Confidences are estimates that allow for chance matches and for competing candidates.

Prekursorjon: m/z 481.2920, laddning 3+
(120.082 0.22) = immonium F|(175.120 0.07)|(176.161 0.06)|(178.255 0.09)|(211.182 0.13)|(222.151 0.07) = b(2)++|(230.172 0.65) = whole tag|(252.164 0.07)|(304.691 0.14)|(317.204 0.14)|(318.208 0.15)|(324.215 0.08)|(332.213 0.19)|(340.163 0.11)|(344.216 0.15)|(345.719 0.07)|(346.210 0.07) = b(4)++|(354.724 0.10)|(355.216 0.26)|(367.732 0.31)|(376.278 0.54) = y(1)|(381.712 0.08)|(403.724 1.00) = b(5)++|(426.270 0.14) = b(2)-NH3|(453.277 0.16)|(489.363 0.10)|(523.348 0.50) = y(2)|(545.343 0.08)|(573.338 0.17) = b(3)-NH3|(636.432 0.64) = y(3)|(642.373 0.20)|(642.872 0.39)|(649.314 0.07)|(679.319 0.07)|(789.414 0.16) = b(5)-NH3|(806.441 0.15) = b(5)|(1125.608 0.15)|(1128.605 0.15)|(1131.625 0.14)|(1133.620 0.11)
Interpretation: (tmt)-RGFTN(deam)IFK(tmt) 95%
Modifications: a TMT 6/10/11-plex tag on the N-terminus, deamidation on N5 and a TMT 6/10/11-plex tag on K8 | Elemental formula: C62[13C]8H110N14[15N]2O16 | Calculated mass: 1440.8495 Da | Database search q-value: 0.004 | Taxon: Desulfitobacterium hafniense | Neutral mass: 1440.854 Da | Residues the ladder does not order: R1-G2, F3-T4

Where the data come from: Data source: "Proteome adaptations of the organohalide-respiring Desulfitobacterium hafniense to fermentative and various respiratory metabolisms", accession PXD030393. Sampled organism(s): Desulfitobacterium hafniense DCB-2. Recorded for this sample: strain: DCB-2; material: cells; extract: OFF-Gel peptide fraction; fraction: 12. The digest was prepared with trypsin. How were the spectra acquired? On Orbitrap Fusion Lumos, using HCD.